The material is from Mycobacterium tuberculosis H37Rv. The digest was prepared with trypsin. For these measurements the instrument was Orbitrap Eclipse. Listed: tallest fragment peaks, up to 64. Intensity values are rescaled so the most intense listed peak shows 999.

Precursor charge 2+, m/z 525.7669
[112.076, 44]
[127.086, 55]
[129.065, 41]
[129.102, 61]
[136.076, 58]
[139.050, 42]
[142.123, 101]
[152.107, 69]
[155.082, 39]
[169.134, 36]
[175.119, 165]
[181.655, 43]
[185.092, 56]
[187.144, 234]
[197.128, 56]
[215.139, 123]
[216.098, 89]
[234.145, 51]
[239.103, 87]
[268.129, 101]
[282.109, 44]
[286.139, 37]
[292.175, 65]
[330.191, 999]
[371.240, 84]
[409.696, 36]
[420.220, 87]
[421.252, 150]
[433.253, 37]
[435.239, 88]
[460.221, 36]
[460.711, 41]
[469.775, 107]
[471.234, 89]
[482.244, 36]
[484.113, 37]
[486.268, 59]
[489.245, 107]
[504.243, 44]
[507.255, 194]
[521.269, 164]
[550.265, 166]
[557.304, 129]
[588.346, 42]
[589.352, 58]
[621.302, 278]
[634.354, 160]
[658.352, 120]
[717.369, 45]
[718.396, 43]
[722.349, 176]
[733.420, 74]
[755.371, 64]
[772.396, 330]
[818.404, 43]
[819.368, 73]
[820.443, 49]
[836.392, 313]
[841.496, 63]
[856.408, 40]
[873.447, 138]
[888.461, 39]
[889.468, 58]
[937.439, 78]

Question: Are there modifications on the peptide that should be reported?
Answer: Affirmative: oxidation on M7.

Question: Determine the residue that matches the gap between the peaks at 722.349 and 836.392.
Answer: The two peaks differ by 114.043; this matches asparagine (N), residue mass 114.043.

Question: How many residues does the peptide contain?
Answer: 9 amino acid residues.

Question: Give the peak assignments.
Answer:
y1 +R	175.119
y3 +M[Oxidation]I	435.239
y4 +D	550.265
y5 +A	621.302
y6 +T	722.349
y7 +N	836.392
y8 +T	937.439
b2 +LT	215.139
y3-CH4SO	371.240
y4-CH4SO	486.268
y5-CH4SO	557.304
y6-CH4SO	658.352
y7-CH4SO	772.396
y7-NH3	819.368
y7-H2O++	409.696
y8-CH4SO	873.447
y8-H2O++	460.221
y8-NH3++	460.711
b2-H2O	197.128
a2	187.144

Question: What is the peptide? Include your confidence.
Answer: LTNTADM[Oxidation]IR [0.99]

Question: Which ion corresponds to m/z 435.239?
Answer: That peak, m/z 435.239, is y3: the last 3 residues (MIR), charge 1+.